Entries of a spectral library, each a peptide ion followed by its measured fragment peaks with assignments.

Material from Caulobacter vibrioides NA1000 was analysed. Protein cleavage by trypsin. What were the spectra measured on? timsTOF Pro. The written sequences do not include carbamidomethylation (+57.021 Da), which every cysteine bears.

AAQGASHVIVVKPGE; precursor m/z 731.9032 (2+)
302.132;109 y3+
311.134;18 b4-NH3+
399.197;18 b5+
430.229;37 y4+
441.314;10
469.216;10
489.286;15 y9++
529.296;19 y5+
535.785;11
550.326;15
565.306;18
568.330;15 y11++
595.288;18
613.339;16
616.370;20
623.279;16 b7+
624.300;12
628.364;13 y6+
629.372;18
630.368;26
676.441;14
693.355;17
717.404;10
722.355;118 b8+
722.374;17
723.907;23
724.496;12
741.451;42 y7+
763.444;15
764.491;16
835.442;51 b9+
837.440;19
934.515;51 b10+
1033.574;161 b11+
1064.607;34 y10+
1161.675;22 b12+
1162.677;23 b12+ isotope
1320.723;87 y13+
1391.773;61 y14+
1462.798;999 prec+
Match confidence: secure, 99%

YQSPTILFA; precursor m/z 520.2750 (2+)
237.120;351 y2+
261.154;252
286.133;170
292.127;133 b2+
304.798;165
311.150;157
312.189;244 internal-PTI
332.200;279
336.191;189
343.159;122
350.203;244 y3+
353.217;128
371.225;157
377.217;157
379.159;271 b3+
381.170;141
381.207;500
387.740;133
399.221;274 internal-SPTI
405.019;149
409.211;356
424.114;165
425.292;183
439.251;162
442.749;175
450.267;144
464.709;313
466.299;239
468.286;186
474.230;170
493.248;183
494.304;128
510.263;337
536.294;181
541.238;199
557.266;135
559.247;369 b5-H2O+
577.261;154 b5+
578.260;213
580.309;189
597.365;122
601.354;146
604.344;154
610.284;122
628.311;162
641.363;186
645.326;311
662.355;199
663.348;128
672.329;999 b6-H2O+
690.352;436 b6+
691.349;484
710.359;146
714.383;146
729.320;144
748.401;144
758.397;128
758.432;144
776.432;183
785.423;776 b7-H2O+
786.396;178 b7-NH3+
803.428;762 b7+
806.432;144
894.456;135
Match confidence: probable, 95%

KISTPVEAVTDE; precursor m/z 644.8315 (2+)
261.117;98
263.085;107 y2+
264.085;133
330.164;76
346.124;92 y3-H2O+
364.132;619 y3+
384.715;107
394.243;90
395.729;109
402.272;135 a4+
412.259;84 b4-H2O+
430.266;307 b4+
447.187;123
463.199;141 y4+
463.726;76
472.260;80
496.277;79 internal-PVEAV
505.285;108 b10-NH3++
513.333;88
514.254;106
514.290;311
516.227;163 y5-H2O+
524.747;82
536.262;109
541.208;79
552.711;81
571.750;88
572.739;139
590.665;80
592.260;92
597.329;86
607.260;84
607.767;101
608.293;89
617.235;81
626.389;326 b6+
627.320;78
627.347;80
635.796;152
635.829;92 prec-H2O++
637.294;88
646.791;92
663.275;114 y6+
712.348;149
723.332;437
726.957;116
729.859;114
732.409;106
755.427;424 b7+
825.467;250
826.469;897 b8+
857.410;97
859.402;84 y8+
860.398;203
889.470;83
899.540;102
925.530;999 b9+
982.544;90
1008.565;241 b10-H2O+
1026.579;969 b10+
1142.666;124
1199.618;185
1288.579;378
1289.551;287
Match confidence: secure, 99%

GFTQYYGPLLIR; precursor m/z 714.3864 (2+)
211.147;32
221.089;30
261.140;31
287.150;29
288.135;50 b3-H2O+
288.204;29 y2+
327.137;41
359.215;31
368.158;34
372.164;34
376.200;32
384.149;48
393.171;31
394.172;34
401.288;34 y3+
417.189;35
434.202;91 b4+
438.163;29
461.798;31
486.227;38
491.214;32
497.312;32
515.285;56
527.311;32
534.234;39
552.251;146
552.815;36
561.817;30 y9++
562.223;36
562.239;34
569.270;98 a5+
578.219;41
579.250;198 b5-H2O+
592.354;50
597.267;157 b5+
603.333;219 y10-H2O++
611.425;243 y5+
626.397;44
627.425;37
649.835;31
668.444;999 y6+
668.487;59
671.445;34
696.873;30
732.334;31 a6+
743.301;52 b6-NH3+
760.327;43 b6+
768.432;32
831.505;874 y7+
832.531;73
843.479;37
914.578;36
915.571;43
939.599;32
993.535;65
994.573;491 y8+
994.620;62
1087.643;37
1122.628;71 y9+
1124.655;30
1165.695;138
1223.676;37 y10+
1392.733;112
1409.755;147
Match confidence: secure, 99%

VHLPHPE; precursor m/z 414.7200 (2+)
207.121;218 internal-PH-CO
220.101;52
224.150;88
228.168;83
235.087;67
235.117;357 internal-PH
237.131;673 b2+
237.140;151
245.110;585 y2+
245.119;86
247.116;122
251.150;263 internal-HL
252.135;93
270.665;107
279.145;86
287.184;83
304.201;71
308.803;67
314.158;54
320.164;86
330.190;235
333.160;83
334.190;81
343.182;81
346.146;153
346.155;57
347.098;23
348.196;218
348.205;71
350.218;999 b3+
364.158;174 y3-H2O+
376.191;244
382.171;409 y3+
391.065;73
391.716;102
422.225;67
433.011;47
442.263;54
449.240;52
457.265;162
457.280;88
475.300;117
479.191;101
479.225;823 y4+
485.259;201 internal-HLPH
486.269;232
487.508;24
521.300;107
538.335;71
541.319;86
556.320;42
574.297;67 y5-H2O+
592.307;364 y5+
593.285;37
596.251;45
601.331;70
602.291;55
729.365;492 y6+
Match confidence: probable, 95%